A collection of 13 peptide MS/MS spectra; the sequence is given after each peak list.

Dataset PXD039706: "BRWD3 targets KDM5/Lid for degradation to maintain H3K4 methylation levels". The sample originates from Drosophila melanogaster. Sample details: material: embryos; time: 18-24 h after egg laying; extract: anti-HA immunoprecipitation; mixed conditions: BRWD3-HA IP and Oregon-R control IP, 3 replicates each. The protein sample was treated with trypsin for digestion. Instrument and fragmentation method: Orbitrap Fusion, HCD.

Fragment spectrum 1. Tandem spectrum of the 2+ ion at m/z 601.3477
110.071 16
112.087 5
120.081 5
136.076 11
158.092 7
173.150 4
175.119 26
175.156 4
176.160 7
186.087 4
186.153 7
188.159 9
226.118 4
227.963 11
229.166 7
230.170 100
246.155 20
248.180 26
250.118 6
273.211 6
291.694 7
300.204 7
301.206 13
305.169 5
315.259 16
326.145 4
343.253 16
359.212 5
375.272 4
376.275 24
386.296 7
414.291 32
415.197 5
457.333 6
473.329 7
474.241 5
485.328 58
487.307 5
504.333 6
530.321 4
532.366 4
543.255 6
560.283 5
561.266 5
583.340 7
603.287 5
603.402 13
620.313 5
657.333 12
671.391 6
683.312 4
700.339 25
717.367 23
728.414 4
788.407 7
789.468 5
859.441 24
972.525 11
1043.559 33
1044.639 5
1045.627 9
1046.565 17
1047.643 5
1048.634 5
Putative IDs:
* (tmt)-IAAPPYGQR (0.99)
Fragment annotation: 112.087 imm. R-NH3, 136.076 imm. Y, 158.092 y1-NH3+, 175.119 y1+, 230.170 whole tag, 315.259 a1+, 343.253 b1+, 386.296 a2+, 414.291 b2+, 415.197 int(PPYG), 457.333 a3+, 485.328 b3+, 543.255 int(PPYGQ), 603.287 y5-NH3+, 620.313 y5+, 700.339 y6-NH3+, 717.367 y6+, 788.407 y7+, 859.441 y8+

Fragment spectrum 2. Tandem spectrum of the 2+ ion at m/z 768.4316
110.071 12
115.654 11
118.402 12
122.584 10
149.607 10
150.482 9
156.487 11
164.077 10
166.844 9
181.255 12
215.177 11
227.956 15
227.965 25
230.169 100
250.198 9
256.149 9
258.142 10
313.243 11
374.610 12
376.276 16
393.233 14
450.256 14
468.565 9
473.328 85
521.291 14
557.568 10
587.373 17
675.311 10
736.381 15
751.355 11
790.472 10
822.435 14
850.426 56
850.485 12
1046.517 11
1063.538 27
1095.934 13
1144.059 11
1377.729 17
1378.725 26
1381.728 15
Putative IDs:
* (tmt)-YGAQSNVNPK(tmt) (0.99)
Fragment annotation: 230.169 whole tag, 376.276 y1+, 393.233 b1+, 450.256 b2+, 473.328 y2+, 521.291 b3+, 587.373 y3+, 736.381 b5+, 822.435 a6+, 850.426 b6+, 1046.517 b8-NH3+, 1063.538 b8+

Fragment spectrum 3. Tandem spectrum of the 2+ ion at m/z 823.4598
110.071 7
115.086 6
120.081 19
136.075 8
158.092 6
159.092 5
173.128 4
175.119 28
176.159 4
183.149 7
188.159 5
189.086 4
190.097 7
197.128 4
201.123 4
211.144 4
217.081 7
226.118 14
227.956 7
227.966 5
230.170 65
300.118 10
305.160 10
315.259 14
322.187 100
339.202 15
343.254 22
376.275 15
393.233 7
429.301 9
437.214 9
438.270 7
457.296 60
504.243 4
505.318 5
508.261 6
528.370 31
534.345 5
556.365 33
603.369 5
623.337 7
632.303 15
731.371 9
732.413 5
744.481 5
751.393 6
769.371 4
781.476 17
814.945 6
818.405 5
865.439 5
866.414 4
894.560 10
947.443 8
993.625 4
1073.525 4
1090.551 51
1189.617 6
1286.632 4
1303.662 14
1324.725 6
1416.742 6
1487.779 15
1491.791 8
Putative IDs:
* (tmt)-LNVPQLVSEDFR (0.99)
Fragment annotation: 120.081 imm. F, 158.092 y1-NH3+, 175.119 y1+, 189.086 int(SE-CO), 197.128 int(VP), 217.081 int(SE), 226.118 int(PQ), 230.170 whole tag, 305.160 y2-NH3+, 315.259 a1+, 322.187 y2+, 339.202 int(PQL), 343.254 b1+, 429.301 a2+, 437.214 y3+, 438.270 int(VPQL), 457.296 b2+, 528.370 a3+, 556.365 b3+, 781.476 b5+, 814.945 precursor-NH3++, 865.439 y7+, 894.560 b6+, 993.625 b7+, 1073.525 y9-NH3+, 1090.551 y9+, 1189.617 y10+, 1286.632 y11-NH3+, 1303.662 y11+, 1324.725 b10+

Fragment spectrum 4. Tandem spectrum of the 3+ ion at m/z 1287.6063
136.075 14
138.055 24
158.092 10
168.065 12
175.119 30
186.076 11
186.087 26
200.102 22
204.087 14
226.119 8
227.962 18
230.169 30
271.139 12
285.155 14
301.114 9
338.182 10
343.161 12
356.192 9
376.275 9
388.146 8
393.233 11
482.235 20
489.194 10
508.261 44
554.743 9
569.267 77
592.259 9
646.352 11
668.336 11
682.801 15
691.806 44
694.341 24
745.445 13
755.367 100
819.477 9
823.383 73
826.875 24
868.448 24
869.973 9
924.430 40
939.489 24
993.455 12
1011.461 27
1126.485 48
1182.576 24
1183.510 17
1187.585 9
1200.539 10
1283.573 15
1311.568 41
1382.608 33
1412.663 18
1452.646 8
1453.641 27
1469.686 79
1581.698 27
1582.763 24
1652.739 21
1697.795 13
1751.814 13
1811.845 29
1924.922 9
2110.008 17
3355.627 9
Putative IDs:
* (tmt)-YDWETSDGQAAQAVGQLNDIGTENEAISVSGSYR (0.99)
Fragment annotation: 136.075 imm. Y, 158.092 y1-NH3+, 175.119 y1+, 186.087 int(GQ), 200.102 int(QA), 230.169 whole tag, 271.139 int(QAA), 285.155 int(VGQ), 301.114 int(DGQ), 338.182 y2+, 343.161 int(LND), 356.192 int(QLN), 388.146 int(SDGQ), 393.233 b1+, 482.235 y4+, 508.261 b2+, 569.267 y5+, 668.336 y6+, 694.341 b3+, 755.367 y7+, 823.383 b4+, 868.448 y8+, 924.430 b5+, 939.489 y9+, 993.455 b6-H2O+, 1011.461 b6+, 1126.485 b7+, 1182.576 y11+, 1183.510 b8+, 1283.573 a9+, 1311.568 b9+, 1382.608 b10+, 1412.663 y13+, 1452.646 y14-NH3+, 1453.641 b11+, 1469.686 y14+, 1581.698 b12+, 1582.763 y15+, 1652.739 b13+, 1697.795 y16+, 1751.814 b14+, 1811.845 y17+, 1924.922 y18+, 2110.008 y20+

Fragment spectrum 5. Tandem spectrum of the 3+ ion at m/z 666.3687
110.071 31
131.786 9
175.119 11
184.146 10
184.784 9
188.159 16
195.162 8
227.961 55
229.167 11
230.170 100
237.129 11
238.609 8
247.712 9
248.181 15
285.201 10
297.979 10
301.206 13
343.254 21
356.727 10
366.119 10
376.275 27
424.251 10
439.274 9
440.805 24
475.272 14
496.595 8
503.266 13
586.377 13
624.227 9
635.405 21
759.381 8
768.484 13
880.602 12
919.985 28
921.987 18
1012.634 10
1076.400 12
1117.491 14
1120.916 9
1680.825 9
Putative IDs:
* (tmt)-SGEQQENDFK(tmt)K(tmt) (0.90)
Fragment annotation: 230.170 whole tag, 376.275 y1+, 440.805 y3++, 475.272 a3+, 503.266 b3+, 759.381 b5+, 880.602 y3+, 1117.491 b8+

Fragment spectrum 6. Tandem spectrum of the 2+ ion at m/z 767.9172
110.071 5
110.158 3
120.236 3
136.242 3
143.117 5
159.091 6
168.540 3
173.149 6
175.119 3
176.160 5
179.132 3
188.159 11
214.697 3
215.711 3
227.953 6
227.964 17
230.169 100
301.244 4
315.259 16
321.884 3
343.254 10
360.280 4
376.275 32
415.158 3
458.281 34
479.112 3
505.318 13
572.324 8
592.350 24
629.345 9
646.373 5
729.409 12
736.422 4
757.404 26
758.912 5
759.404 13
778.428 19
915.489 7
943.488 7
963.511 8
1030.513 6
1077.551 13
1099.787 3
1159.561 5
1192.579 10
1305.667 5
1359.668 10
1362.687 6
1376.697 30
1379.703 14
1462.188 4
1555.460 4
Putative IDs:
* (tmt)-IDNGQWSEK(tmt) (0.99)
Fragment annotation: 159.091 imm. W, 230.169 whole tag, 315.259 a1+, 343.254 b1+, 376.275 y1+, 415.158 int(DNGQ), 458.281 b2+, 505.318 y2+, 572.324 b3+, 592.350 y3+, 629.345 b4+, 729.409 a5+, 757.404 b5+, 758.912 precursor-H2O++, 759.404 precursor-NH3++, 778.428 y4+, 915.489 a6+, 943.488 b6+, 963.511 y6+, 1030.513 b7+, 1077.551 y7+, 1159.561 b8+, 1192.579 y8+

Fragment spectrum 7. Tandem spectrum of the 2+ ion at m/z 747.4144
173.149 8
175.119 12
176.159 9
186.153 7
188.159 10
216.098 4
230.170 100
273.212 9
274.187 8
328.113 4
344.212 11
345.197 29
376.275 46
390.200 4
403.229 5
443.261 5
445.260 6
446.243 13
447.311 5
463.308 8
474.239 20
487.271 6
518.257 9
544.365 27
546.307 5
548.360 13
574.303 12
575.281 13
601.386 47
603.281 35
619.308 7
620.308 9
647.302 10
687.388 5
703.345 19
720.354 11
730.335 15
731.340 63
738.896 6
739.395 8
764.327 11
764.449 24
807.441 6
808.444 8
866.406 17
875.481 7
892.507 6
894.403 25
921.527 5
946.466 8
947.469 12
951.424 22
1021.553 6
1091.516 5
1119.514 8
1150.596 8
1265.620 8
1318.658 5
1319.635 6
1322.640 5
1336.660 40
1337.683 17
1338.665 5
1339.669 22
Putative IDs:
* (tmt)-NTELGSDATK(tmt) (0.90)
Fragment annotation: 230.170 whole tag, 344.212 b1+, 376.275 y1+, 445.260 b2+, 546.307 a3+, 548.360 y3+, 574.303 b3+, 687.388 b4+, 738.896 precursor-NH3++, 739.395 precursor-NH3++ iso1, 807.441 y6+, 946.466 b7+

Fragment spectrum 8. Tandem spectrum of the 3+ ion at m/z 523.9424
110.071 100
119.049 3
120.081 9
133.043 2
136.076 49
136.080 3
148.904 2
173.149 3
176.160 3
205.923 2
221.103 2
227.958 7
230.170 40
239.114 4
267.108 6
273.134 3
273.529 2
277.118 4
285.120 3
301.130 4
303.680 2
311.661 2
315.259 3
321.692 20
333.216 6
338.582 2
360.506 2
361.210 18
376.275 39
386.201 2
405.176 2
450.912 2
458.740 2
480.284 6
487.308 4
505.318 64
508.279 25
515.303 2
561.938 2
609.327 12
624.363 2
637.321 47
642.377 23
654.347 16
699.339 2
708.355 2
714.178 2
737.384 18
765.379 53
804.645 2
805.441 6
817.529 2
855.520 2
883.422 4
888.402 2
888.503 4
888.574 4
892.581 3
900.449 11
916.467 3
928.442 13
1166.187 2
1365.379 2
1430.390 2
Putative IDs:
* (tmt)-MFEQYHEK(tmt) (0.99)
Fragment annotation: 110.071 imm. H, 120.081 imm. F, 136.076 imm. Y, 230.170 whole tag, 239.114 int(HE-CO), 267.108 int(HE), 273.134 int(YH-CO), 277.118 int(FE), 301.130 int(YH), 321.692 y3++, 333.216 a1+, 361.210 b1+, 376.275 y1+, 405.176 int(FEQ), 458.740 y5-NH3++, 480.284 a2+, 487.308 y2-H2O+, 505.318 y2+, 508.279 b2+, 609.327 a3+, 624.363 y3-H2O+, 637.321 b3+, 642.377 y3+, 737.384 a4+, 765.379 b4+, 805.441 y4+, 900.449 a5+, 916.467 y5-NH3+, 928.442 b5+

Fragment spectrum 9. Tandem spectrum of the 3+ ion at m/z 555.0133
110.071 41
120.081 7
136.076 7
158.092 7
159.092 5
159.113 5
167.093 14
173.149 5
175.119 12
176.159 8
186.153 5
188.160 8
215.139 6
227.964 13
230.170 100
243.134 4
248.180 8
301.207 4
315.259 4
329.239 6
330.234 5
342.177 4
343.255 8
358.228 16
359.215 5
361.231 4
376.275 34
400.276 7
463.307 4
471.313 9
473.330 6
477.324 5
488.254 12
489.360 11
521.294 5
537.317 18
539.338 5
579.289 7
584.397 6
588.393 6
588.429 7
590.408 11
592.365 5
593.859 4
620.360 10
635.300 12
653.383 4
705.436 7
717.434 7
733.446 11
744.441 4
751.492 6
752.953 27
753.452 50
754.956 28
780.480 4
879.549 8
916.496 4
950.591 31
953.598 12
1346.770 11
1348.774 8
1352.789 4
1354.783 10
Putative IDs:
* (tmt)-EEIK(tmt)DLTK(tmt) (0.90)
Fragment annotation: 230.170 whole tag, 359.215 b1+, 376.275 y1+, 477.324 y2+, 488.254 b2+, 537.317 b5++, 588.393 y6++, 590.408 y3+, 593.859 b6++, 705.436 y4+

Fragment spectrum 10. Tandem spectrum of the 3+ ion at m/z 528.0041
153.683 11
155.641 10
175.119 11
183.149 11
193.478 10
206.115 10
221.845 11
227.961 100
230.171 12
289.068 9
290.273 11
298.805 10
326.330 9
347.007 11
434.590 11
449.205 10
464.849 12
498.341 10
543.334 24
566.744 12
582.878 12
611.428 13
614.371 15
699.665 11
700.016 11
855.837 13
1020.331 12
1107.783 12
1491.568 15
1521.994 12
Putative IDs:
* (tmt)-IAEALPFLPLLR (0.90)
Fragment annotation: 175.119 y1+, 230.171 whole tag, 498.341 y4+, 543.334 b3+, 611.428 y5+, 614.371 b4+

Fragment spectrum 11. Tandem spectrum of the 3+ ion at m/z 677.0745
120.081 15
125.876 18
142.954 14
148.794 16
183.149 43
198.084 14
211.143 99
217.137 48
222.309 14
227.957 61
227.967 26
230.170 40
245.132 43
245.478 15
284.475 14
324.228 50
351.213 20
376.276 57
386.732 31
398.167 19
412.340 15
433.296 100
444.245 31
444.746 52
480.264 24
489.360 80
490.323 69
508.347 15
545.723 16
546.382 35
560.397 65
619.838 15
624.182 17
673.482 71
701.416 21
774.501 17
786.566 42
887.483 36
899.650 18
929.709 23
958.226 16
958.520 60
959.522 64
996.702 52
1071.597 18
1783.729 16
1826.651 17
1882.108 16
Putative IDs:
* (tmt)-LFPNADALALDLLGK(tmt) (0.99)
Fragment annotation: 120.081 imm. F, 230.170 whole tag, 376.276 y1+, 398.167 int(PNAD), 433.296 y2+, 490.323 b2+, 546.382 y3+, 701.416 b4+, 887.483 b6+, 958.520 b7+, 959.522 b7+ iso1, 1071.597 b8+

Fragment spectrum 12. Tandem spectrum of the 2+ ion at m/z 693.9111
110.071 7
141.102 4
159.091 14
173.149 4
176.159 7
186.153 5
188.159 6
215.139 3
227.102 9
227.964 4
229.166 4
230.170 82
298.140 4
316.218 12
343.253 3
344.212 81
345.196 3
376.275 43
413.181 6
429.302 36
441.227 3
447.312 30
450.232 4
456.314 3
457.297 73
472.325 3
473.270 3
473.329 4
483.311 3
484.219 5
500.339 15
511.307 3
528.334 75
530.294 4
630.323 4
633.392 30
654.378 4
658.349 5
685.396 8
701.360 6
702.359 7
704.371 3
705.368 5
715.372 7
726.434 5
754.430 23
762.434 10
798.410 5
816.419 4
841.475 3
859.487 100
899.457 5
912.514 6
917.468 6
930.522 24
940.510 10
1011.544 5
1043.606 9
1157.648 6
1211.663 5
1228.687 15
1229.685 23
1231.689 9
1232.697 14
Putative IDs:
* (tmt)-NLAPEWAK(tmt) (0.99)
Fragment annotation: 159.091 imm. W, 227.102 int(PE), 230.170 whole tag, 298.140 int(APE), 316.218 a1+, 344.212 b1+, 376.275 y1+, 413.181 int(PEW), 429.302 a2+, 447.312 y2+, 457.297 b2+, 484.219 int(APEW), 500.339 a3+, 511.307 b3-NH3+, 528.334 b3+, 633.392 y3+, 685.396 precursor-NH3++, 726.434 a5+, 754.430 b5+, 762.434 y4+, 841.475 y5-H2O+, 859.487 y5+, 912.514 y6-H2O+, 930.522 y6+, 940.510 b6+, 1011.544 b7+, 1043.606 y7+

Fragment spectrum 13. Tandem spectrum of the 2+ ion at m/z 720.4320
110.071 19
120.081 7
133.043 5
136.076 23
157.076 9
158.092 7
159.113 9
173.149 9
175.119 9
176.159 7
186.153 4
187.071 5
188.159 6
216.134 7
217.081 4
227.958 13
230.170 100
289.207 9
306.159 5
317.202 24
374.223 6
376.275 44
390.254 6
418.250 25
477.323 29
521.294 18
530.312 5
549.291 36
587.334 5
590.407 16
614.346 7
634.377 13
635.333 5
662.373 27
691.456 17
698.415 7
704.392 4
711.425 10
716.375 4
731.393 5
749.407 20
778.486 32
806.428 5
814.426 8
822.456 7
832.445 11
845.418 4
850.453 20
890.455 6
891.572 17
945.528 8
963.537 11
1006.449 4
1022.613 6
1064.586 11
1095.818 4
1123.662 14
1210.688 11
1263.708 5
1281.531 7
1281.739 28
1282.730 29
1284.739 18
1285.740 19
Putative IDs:
* (tmt)-STMLSTLTK(tmt) (0.99)
Fragment annotation: 230.170 whole tag, 289.207 a1+, 317.202 b1+, 376.275 y1+, 390.254 a2+, 418.250 b2+, 477.323 y2+, 521.294 a3+, 549.291 b3+, 590.407 y3+, 634.377 a4+, 662.373 b4+, 691.456 y4+, 711.425 precursor-H2O++, 731.393 b5-H2O+, 749.407 b5+, 778.486 y5+, 822.456 a6+, 832.445 b6-H2O+, 850.453 b6+, 891.572 y6+, 945.528 b7-H2O+, 963.537 b7+, 1022.613 y7+, 1064.586 b8+, 1123.662 y8+